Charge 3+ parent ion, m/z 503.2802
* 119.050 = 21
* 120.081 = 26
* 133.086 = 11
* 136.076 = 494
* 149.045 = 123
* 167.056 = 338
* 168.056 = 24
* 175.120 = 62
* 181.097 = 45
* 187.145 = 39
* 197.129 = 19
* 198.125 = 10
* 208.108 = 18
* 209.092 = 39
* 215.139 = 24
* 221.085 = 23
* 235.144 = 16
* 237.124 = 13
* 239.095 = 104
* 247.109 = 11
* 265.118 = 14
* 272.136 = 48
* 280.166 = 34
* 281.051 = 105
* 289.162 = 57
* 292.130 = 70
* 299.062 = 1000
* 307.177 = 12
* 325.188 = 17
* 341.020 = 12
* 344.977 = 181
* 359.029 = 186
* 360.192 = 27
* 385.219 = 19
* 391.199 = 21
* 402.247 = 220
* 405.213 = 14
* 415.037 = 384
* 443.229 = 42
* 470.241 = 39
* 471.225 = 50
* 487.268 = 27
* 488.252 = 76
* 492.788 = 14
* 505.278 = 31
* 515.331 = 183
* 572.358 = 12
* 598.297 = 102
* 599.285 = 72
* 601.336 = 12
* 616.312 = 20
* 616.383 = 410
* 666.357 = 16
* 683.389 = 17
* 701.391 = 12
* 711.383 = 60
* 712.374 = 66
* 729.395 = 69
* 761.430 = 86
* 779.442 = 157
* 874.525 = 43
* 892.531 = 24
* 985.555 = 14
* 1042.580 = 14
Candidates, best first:
#1 QPVYQLYTLLNR	medium
#2 QPVYQLYTLINR	very low
Precursor neutral mass: 1506.819 Da
Matched peaks, assuming the first: 175.120 [y(1)]; 289.162 [y(2)]; 402.247 [y(3)]; 515.331 [y(4)]; 616.383 [y(5)]; 779.442 [y(6)]; 892.531 [y(7)]; 325.188 [b(3)]; 488.252 [b(4)]; 616.312 [b(5)]; 729.395 [b(6)]; 272.136 [y(2)-NH3]; 385.219 [y(3)-NH3]; 761.430 [y(6)-H2O]; 874.525 [y(7)-H2O]; 208.108 [b(2)-H2O]; 209.092 [b(2)-NH3]; 307.177 [b(3)-H2O]; 470.241 [b(4)-H2O]; 471.225 [b(4)-NH3]; 598.297 [b(5)-H2O]; 599.285 [b(5)-NH3]; 711.383 [b(6)-H2O]; 712.374 [b(6)-NH3]; 198.125 [a(2)]; 187.145 [internal TL-CO]; 197.129 [internal PV]; 215.139 [internal TL]; 237.124 [internal YT-CO]; 247.109 [internal YT-H2O]; 265.118 [internal YT]; 292.130 [internal YQ]; 360.192 [internal PVY]; 391.199 [internal VYQ]; 405.213 [internal YQL]; 601.336 [internal PVYQL]; 136.076 [imm Y]

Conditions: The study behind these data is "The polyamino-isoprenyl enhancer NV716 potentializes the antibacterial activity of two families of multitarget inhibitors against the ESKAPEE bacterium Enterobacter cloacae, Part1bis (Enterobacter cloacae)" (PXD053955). Organism of origin: Enterobacter cloacae. The sample: strain: ATCC 23355; material: cell lysate; extract: streptavidin enrichment of click-labelled proteins. The digesting enzyme was trypsin. Spectra were acquired on Q Exactive Plus. Processing: isotope clusters collapsed and converted to charge 1; other peaks left as measured.